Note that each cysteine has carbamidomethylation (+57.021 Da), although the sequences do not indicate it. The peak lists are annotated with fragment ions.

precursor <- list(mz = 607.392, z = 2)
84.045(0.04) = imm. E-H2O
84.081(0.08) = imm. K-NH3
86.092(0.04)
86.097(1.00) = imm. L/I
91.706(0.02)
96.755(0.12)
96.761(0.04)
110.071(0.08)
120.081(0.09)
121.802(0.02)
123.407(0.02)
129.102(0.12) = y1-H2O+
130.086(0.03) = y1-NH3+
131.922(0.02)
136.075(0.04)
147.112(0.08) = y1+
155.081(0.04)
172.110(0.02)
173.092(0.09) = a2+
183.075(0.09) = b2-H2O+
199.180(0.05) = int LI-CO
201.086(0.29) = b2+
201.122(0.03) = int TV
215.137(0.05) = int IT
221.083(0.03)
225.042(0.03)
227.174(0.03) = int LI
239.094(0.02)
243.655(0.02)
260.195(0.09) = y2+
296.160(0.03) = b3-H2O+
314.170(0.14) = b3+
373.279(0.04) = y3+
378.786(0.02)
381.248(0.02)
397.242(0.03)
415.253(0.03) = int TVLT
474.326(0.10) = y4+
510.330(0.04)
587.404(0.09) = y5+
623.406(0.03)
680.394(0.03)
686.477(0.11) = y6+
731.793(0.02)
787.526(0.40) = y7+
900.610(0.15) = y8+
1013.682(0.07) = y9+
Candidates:
1) EALITVLTILK (prob. 0.99)
Modified residues: none
Formula: C57H104N12O16
Backbone bonds with an ion: 9 of 10
Observed mass: 1212.769 Da

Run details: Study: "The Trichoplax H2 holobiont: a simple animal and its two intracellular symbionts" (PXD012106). Organism(s): Trichoplax sp. H2. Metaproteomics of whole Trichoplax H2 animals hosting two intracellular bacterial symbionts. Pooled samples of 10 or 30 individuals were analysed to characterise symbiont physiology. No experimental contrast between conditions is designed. The sample: material: whole animals. Proteolytic enzyme: trypsin. Precursors were fragmented using HCD; instrument: Q Exactive.